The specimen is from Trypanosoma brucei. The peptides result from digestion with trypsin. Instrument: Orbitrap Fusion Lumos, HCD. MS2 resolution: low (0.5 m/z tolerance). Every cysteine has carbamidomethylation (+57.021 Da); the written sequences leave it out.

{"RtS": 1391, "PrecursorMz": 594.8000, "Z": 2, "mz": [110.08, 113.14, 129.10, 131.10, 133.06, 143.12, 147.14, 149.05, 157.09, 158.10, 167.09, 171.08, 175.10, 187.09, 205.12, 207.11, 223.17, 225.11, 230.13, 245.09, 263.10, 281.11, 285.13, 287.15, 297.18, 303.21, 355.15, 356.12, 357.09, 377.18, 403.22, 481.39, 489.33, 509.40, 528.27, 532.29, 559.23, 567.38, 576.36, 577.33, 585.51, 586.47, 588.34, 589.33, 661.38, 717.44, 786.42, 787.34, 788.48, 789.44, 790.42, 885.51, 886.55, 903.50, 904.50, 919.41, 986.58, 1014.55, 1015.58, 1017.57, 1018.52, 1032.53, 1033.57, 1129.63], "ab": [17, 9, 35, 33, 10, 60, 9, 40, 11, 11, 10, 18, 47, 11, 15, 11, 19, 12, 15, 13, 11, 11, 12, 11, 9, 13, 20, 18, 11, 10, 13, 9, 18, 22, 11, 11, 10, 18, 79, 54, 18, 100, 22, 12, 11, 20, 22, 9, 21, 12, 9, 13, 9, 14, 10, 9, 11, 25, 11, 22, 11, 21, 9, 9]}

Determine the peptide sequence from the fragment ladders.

Converting the precursor at m/z 594.8000 (2+) to neutral mass gives 1187.585 Da.

y ladder from the C-terminus, baseline water + proton = 19.018:
y1 175.10: +156.08 = R
y3 403.22: +228.12 = perhaps D + L/I, or E + V, or M + P, or N + N (order unknown)
y4 532.29: +129.07 = E
y5 661.38: +129.09 = E
y7 919.41: +258.03 = possibly E + E
y8 1032.53: +113.12 = L/I
From the last y ion to the intact peptide (MH+): 156.06 = R

We read the b series from the N-terminus, starting from a proton (1.007):
b? 528.27: +527.26 = a gap, not read here
b? 786.42: +258.15 = possibly E + E
b? 885.51: +99.09 = V
b? 1014.55: +129.04 = E
Step from the final b ion to the whole peptide (MH+ - H2O): 156.03 = R

What the steps support is RL<gap 258.03>EEVER; they leave the rest open. Leu and Ile weigh the same, so both are written L.

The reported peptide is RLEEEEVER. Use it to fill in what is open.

258.03: EE, 258.085 by calculation
The whole peptide comes to 1187.578 Da, against 1187.585 measured.

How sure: near certain
Labelled peaks: {"175.10": "y1", "129.10": "a1", "1014.55": "b8", "786.42": "b6", "1032.53": "y8", "885.51": "b7", "403.22": "y3", "158.10": "y1-NH3", "532.29": "y4", "528.27": "b4", "157.09": "y1-H2O", "287.15": "y2-NH3", "1015.58": "b8 M+1", "661.38": "y5", "787.34": "b6 M+1", "919.41": "y7", "886.55": "b7 M+1", "1033.57": "y8 M+1"}